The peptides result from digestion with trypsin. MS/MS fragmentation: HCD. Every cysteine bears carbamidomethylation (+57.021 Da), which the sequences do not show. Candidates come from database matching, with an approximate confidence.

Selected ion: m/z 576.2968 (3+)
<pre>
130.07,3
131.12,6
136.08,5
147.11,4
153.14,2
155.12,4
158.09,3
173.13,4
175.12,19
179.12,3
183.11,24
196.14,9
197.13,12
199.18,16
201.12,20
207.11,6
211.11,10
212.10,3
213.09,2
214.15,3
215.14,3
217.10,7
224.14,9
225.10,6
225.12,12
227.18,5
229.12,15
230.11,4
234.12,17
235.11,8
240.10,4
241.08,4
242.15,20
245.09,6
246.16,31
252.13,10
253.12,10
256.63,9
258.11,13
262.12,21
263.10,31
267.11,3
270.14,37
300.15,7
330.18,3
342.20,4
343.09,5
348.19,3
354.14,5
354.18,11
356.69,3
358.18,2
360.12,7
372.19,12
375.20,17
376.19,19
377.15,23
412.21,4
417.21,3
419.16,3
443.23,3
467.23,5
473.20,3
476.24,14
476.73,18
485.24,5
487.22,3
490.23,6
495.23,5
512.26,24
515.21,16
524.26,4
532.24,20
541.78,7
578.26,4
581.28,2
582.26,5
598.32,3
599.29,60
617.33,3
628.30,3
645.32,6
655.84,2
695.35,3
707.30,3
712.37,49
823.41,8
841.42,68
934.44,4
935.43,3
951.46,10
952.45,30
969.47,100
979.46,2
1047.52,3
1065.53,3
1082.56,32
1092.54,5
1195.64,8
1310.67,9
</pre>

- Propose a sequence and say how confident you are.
  (ac)-LNFDLIQELSHEAR
Confidence: firm
Also possible: n/a

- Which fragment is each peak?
  175.12 y1, 246.16 y2, 375.20 y3, 512.26 y4, 256.63 y4^2, 599.29 y5, 300.15 y5^2, 712.37 y6, 356.69 y6^2, 841.42 y7, 969.47 y8, 485.24 y8^2, 1082.56 y9, 541.78 y9^2, 1195.64 y10, 598.32 y10^2, 1310.67 y11, 655.84 y11^2, 270.14 b2, 417.21 b3, 532.24 b4, 645.32 b5, 158.09 y1-NH3, 358.18 y3-NH3, 495.23 y4-NH3, 581.28 y5-H2O, 582.26 y5-NH3, 695.35 y6-NH3, 823.41 y7-H2O, 412.21 y7-H2O^2, 951.46 y8-H2O, 952.45 y8-NH3, 476.24 y8-H2O^2, 476.73 y8-NH3^2, 1065.53 y9-NH3, 252.13 b2-H2O, 253.12 b2-NH3, 515.21 b4-NH3, 628.30 b5-NH3, 242.15 a2, 617.33 a5, 173.13 LS-CO internal, 183.11 LS-H2O internal, 199.18 LI-CO internal, 201.12 LS internal, 225.10 SH internal, 227.18 LI internal, 229.12 DL internal, 230.11 QE-CO internal, 234.12 NF-CO internal, 235.11 FD-CO internal, 240.10 QE-H2O internal, 258.11 QE internal, 262.12 NF internal, 263.10 FD internal, 267.11 HE internal, 342.20 DLI internal, 354.14 SHE internal, 376.19 FDL internal, 377.15 NFD internal, 467.23 ELSH internal, 490.23 NFDL internal

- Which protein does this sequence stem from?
  Myosin-binding protein C, cardiac-type (MYBPC3, Q14896), residues 821 to 834.